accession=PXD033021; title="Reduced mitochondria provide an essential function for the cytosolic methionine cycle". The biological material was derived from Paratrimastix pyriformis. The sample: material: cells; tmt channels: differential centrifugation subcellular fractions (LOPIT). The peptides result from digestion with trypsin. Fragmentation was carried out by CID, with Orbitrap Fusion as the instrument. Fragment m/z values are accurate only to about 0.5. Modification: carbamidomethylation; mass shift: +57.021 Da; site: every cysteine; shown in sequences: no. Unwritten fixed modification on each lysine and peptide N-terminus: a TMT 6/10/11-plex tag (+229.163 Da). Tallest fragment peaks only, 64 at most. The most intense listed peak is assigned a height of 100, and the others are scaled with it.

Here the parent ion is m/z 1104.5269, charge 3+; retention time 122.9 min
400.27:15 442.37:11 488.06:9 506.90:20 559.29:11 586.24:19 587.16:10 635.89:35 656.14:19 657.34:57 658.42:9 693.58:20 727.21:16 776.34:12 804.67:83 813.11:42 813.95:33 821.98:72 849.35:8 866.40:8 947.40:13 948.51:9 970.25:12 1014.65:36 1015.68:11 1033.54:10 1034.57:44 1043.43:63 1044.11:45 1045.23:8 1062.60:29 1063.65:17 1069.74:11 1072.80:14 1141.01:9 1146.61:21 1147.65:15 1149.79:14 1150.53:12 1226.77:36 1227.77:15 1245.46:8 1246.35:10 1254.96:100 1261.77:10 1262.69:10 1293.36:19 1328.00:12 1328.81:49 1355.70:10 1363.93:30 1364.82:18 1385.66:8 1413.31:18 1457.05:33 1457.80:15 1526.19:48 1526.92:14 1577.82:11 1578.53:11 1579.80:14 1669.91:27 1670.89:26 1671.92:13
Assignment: GLWAFPLPDEQADQEDEEERAPAPESR
Assignment confidence: 99%
Mods: only the fixed ones
Molecular formula: C141[13C]4H216N37[15N]O51
Monoisotopic mass: 3310.5581 Da
Bonds covered: 16 of 26
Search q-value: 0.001
Protein: Ribonuclease TUDOR 1 (PAPYR_394, A0ABQ8UVL2)
Protein positions: 634-660
Protein's organism: Paratrimastix pyriformis
Residues whose order the peaks leave open: G1-L2, P6-L7, P8-D9, Q11-D13, Q14-E15, E19-R20, P24-E25, S26-R27
Fragment ions:
400.27 b2
488.06 y4
506.90 y9++
559.29 y5
586.24 b3
587.16 b3 isotope
635.89 y11++
656.14 y6
657.34 b4
658.42 b4 isotope
693.58 y12++
727.21 y7
804.67 y21+++ or b5
821.98 y14++
866.40 y8-NH3
1014.65 b7
1015.68 b7 isotope
1043.43 y18++
1149.79 y20++
1150.53 b18++
1226.77 b9
1227.77 b9 isotope
1254.96 y22++
1293.36 b20++
1328.81 b21++
1355.70 b10
1363.93 y24++
1385.66 y12
1457.05 y25++
1526.19 b25++
1526.92 a12
1669.91 b13
1670.89 b13 isotope